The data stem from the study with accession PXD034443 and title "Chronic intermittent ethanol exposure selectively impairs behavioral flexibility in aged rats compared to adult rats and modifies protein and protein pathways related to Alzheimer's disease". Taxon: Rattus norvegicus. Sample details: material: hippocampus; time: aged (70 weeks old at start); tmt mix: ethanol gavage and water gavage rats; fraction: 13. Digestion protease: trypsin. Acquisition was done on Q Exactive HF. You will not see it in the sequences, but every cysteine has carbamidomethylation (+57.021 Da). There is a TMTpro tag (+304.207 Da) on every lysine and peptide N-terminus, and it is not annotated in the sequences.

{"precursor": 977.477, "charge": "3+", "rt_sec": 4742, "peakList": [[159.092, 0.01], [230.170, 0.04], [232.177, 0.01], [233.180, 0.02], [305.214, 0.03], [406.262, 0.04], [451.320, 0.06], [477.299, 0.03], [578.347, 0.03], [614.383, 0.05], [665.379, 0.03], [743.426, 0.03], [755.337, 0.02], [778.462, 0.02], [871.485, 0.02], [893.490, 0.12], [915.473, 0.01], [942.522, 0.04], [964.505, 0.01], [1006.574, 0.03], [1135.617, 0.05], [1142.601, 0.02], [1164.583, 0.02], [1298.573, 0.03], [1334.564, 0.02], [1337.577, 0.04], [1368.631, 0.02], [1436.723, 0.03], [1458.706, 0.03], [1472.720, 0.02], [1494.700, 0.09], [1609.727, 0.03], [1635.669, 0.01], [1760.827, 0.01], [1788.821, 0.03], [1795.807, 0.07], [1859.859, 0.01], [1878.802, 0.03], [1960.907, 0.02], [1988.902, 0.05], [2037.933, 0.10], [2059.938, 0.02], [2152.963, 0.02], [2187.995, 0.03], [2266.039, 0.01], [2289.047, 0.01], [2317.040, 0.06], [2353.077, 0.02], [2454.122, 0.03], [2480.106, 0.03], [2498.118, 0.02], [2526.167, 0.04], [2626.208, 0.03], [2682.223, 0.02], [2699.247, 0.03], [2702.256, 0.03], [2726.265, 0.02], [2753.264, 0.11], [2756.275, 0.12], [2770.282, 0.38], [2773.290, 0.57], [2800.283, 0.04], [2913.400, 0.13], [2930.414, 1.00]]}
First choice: TATSLDLEWDNSEAEAQEYK with a sodium ion in place of a proton (+21.982 Da); the site is not settled - 0.90
Organism: Rattus norvegicus; Neutral mass: 2929.409 Da
Identified fragments: {"159.092": "immonium W", "305.214": "whole tag", "406.262": "b_1", "451.320": "y_1", "477.299": "b_2", "578.347": "b_3", "614.383": "y_2", "665.379": "b_4", "743.426": "y_3", "778.462": "b_5", "871.485": "y_4", "893.490": "b_6", "942.522": "y_5", "1006.574": "b_7", "1135.617": "b_8", "1142.601": "y_7", "1458.706": "b_10", "1472.720": "y_10", "1609.727": "y_11", "1760.827": "a_13", "1788.821": "b_13", "1795.807": "y_12", "1859.859": "b_14", "1960.907": "a_15", "1988.902": "b_15", "2037.933": "y_14", "2059.938": "b_16", "2152.963": "y_15", "2187.995": "b_17", "2266.039": "y_16", "2289.047": "a_18", "2317.040": "b_18", "2353.077": "y_17", "2454.122": "y_18", "2480.106": "b_19", "2930.414": "precursor"}